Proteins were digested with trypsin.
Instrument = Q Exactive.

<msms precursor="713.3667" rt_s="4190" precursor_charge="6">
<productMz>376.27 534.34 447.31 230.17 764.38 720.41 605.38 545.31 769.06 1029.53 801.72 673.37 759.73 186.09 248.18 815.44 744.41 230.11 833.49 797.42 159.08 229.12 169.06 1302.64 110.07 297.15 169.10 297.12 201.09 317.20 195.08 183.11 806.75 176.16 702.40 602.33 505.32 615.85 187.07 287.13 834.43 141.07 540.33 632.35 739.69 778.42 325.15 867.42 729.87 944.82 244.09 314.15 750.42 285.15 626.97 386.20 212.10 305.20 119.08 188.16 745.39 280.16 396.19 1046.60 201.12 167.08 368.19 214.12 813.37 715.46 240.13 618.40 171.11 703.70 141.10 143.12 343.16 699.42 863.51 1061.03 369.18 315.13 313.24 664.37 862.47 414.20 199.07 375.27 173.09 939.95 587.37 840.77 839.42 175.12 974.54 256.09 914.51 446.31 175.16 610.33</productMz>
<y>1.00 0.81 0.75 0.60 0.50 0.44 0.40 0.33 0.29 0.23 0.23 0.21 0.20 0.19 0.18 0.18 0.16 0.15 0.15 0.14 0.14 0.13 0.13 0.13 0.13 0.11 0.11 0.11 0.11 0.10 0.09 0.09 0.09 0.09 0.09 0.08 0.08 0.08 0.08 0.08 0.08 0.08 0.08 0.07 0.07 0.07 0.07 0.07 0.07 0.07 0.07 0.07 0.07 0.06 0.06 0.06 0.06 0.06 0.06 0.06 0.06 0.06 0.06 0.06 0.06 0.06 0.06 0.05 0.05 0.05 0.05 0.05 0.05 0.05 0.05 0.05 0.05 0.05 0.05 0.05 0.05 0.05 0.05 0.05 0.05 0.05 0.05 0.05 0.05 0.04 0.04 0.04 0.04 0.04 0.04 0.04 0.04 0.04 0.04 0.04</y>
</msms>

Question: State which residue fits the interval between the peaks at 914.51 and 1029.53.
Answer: The step is 115.02; aspartate (D) has residue mass 115.03 and matches it.

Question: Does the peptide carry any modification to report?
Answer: Yes, report a TMT 6/10/11-plex tag on the N-terminus, phosphorylation on S14 and a TMT 6/10/11-plex tag on K39.

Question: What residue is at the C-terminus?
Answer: Lysine, i.e. K.

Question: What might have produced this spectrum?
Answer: (tmt)-SLDGAAAVDSADRS(ph)PRPTSAPAITQGQVAEGGVLDASAK(tmt) [98%]

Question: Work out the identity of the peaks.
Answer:
376.27	y1
534.34	y3
447.31	y2
230.17	cleaved tag
764.38	b14-H3PO4++
720.41	y5
605.38	y4
545.31	b3
1029.53	b9
801.72	b22+++
673.37	b5
186.09	internal QG
815.44	b7
744.41	b6
230.11	internal TQ
833.49	y6
159.08	internal SA
229.12	internal LD
1302.64	b12
169.10	internal AP
201.09	internal AE
317.20	b1
702.40	y5-H2O
602.33	b4
187.07	internal AD
287.13	internal TQG
141.07	internal SA-H2O
729.87	b13++
244.09	internal DGA
314.15	internal QGQ
285.15	internal GQV
626.97	b16+++
212.10	internal TQ-H2O
1046.60	y9
201.12	internal LD-CO
214.12	internal AAA
813.37	b14++
240.13	internal APA
171.11	internal AV
141.10	internal AP-CO
143.12	internal AV-CO
343.16	internal EGGV
315.13	internal DGAA
664.37	y12-H2O++
173.09	internal AE-CO
939.95	b16++
587.37	y4-H2O
839.42	b23+++
914.51	b8
610.33	internal PRPTSA